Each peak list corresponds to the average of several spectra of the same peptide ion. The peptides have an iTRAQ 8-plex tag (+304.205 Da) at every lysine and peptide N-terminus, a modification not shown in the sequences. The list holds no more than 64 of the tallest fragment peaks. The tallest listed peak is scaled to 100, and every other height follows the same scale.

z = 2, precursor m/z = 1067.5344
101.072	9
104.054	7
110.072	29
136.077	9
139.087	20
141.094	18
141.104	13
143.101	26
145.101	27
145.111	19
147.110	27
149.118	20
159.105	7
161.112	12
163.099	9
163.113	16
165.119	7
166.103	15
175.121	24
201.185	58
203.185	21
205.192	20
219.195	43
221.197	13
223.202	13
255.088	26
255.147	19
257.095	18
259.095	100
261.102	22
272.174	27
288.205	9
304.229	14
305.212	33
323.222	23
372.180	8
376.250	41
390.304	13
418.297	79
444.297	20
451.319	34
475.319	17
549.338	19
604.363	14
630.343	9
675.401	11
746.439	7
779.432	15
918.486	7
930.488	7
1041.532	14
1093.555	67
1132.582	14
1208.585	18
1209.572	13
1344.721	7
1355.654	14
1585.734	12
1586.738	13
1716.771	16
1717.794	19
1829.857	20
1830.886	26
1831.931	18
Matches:
* LMTEFN(+0.98)YNSVMQVPR: confident
Mods: deamidation on N6
Monoisotopic mass: 2133.0542 Da
Share of listed intensity explained: 34%
Taxon: Escherichia coli
Order taken from the database: T3-E4, N8-V10, M11-V13
Interpreted peaks:
101.072	9 = immonium Q
104.054	7 = immonium M
110.072	29 = ?
136.077	9 = immonium Y
139.087	20 = ?
141.094	18 = ?
141.104	13 = ?
143.101	26 = ?
145.101	27 = ?
145.111	19 = ?
147.110	27 = ?
149.118	20 = ?
159.105	7 = ?
161.112	12 = ?
163.099	9 = ?
163.113	16 = ?
165.119	7 = ?
166.103	15 = ?
175.121	24 = y1+
201.185	58 = ?
203.185	21 = ?
205.192	20 = ?
219.195	43 = ?
221.197	13 = ?
223.202	13 = ?
255.088	26 = ?
255.147	19 = y2-NH3+
257.095	18 = ?
259.095	100 = ?
261.102	22 = ?
272.174	27 = y2+
288.205	9 = ?
304.229	14 = ?
305.212	33 = whole tag
323.222	23 = ?
372.180	8 = ?
376.250	41 = ?
390.304	13 = a1+
418.297	79 = b1+
444.297	20 = ?
451.319	34 = ?
475.319	17 = ?
549.338	19 = b2+
604.363	14 = ?
630.343	9 = y5+
675.401	11 = ?
746.439	7 = ?
779.432	15 = b4+
918.486	7 = ?
930.488	7 = y8+
1041.532	14 = b6+
1093.555	67 = y9+
1132.582	14 = ?
1208.585	18 = y10+
1209.572	13 = y10+ isotope
1344.721	7 = ?
1355.654	14 = y11+
1585.734	12 = y13+
1586.738	13 = y13+ isotope
1716.771	16 = y14+
1717.794	19 = y14+ isotope
1829.857	20 = ?
1830.886	26 = ?
1831.931	18 = ?

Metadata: The sample was sourced from Escherichia coli. Fragmented using HCD.